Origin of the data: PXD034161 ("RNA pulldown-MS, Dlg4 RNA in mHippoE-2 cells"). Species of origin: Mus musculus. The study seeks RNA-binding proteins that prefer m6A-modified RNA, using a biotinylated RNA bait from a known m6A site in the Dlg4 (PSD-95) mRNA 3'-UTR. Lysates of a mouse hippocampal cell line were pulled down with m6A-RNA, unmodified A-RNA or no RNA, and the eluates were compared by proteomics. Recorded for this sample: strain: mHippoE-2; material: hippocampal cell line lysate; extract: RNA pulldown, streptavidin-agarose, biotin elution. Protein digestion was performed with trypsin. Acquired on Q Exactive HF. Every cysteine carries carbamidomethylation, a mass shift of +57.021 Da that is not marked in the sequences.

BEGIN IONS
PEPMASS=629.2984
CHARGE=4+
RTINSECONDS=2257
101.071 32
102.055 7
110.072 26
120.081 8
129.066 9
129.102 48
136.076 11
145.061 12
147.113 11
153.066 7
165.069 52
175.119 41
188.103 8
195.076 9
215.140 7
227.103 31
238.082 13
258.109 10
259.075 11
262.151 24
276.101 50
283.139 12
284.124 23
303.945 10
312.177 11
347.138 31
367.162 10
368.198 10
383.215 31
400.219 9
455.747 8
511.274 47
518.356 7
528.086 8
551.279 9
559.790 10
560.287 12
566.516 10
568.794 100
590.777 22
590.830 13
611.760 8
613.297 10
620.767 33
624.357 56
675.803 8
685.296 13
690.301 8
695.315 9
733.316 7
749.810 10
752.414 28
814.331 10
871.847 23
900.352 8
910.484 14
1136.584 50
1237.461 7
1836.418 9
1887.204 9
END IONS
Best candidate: M(ox)QAGEIGEM(ox)KDGVPEGTQLQAHR (confident, 99%)
Chemical formula: C102H168N32O38S2 | Precursor error: +0.2 ppm | Backbone bonds with an ion: 11 of 22 | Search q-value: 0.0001 | Protein match: Y-box-binding protein 3 (Ybx3, Q9JKB3) | Measured neutral mass: 2513.164 Da | Residues whose order the peaks leave open: M1-Q2, G4-D11, G12-V13, P14-E15, G16-T17
Fragment matches:
ion	m/z
y10++	568.794
y5+	624.357
y10+	1136.584
b2+	276.101
y4+	511.274
y1+	175.119
Imm-Q	101.071
internal PE	227.103
b3+	347.138
y3+	383.215
y6+	752.414
Imm-H	110.072
internal PEG	284.124
y8+	910.484
b7-H2O+	685.296
b3-CH4SO+	283.139
y10-NH3++	560.287
b2-NH3+	259.075
y2+	312.177
y10-H2O++	559.790
internal AGE	258.109
precursor-CH4SO++++	613.297
y6-NH3++	368.198
internal AG	129.066
internal KDGV	400.219
y8++	455.747
b11++	611.760
Imm-E	102.055